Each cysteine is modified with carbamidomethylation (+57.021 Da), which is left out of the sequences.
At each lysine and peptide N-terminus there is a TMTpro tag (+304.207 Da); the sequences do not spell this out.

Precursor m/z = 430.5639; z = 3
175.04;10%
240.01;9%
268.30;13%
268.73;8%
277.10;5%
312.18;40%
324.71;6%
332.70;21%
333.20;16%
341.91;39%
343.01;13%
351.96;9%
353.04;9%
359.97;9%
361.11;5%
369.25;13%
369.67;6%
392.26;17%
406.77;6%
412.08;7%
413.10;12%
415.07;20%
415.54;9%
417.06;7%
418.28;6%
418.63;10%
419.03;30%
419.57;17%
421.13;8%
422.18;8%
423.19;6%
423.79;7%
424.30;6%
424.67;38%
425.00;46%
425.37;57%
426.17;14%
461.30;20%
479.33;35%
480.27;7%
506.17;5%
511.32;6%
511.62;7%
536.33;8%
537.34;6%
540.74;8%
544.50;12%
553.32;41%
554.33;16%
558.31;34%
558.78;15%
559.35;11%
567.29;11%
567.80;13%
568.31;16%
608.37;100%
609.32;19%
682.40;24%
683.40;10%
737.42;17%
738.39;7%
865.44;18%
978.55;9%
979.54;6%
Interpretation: SSEEQLHR [very strong]
Mods: only the fixed ones | Elemental formula: C47[13C]7H89N15[15N]2O19 | Theoretical neutral mass: 1288.6696 Da | Bonds covered: 7 of 7 | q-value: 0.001 | Residues whose order the peaks leave open: none
Peak labels: 175.04 is y1, 312.18 is y2, 425.37 is y3, 553.32 is y4, 277.10 is y4(2+), 682.40 is y5, 341.91 is y5(2+), 392.26 is b1, 479.33 is b2, 608.37 is b3, 737.42 is b4, 369.25 is b4(2+), 865.44 is b5, 978.55 is b6, 558.31 is b7(2+), 536.33 is y4-NH3, 332.70 is y5-H2O(2+), 461.30 is b2-H2O, 424.67 is prec-H2O(3+), 480.27 is b2 isotope, 554.33 is y4 isotope, 609.32 is b3 isotope, 683.40 is y5 isotope, 738.39 is b4 isotope, 979.54 is b6 isotope

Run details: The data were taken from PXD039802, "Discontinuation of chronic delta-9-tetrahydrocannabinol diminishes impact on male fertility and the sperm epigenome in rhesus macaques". The specimen is from Macaca mulatta. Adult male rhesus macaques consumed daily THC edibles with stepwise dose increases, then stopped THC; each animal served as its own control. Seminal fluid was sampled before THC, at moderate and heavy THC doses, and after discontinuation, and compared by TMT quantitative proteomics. Sample conditions: run type: fraction series; material: seminal fluid; mixed conditions: pre-THC, moderate THC, heavy THC and post-discontinuation samples plus pooled reference. The digestion used trypsin. Analysis was carried out on Orbitrap Fusion. Fragment tolerance: 0.5 m/z.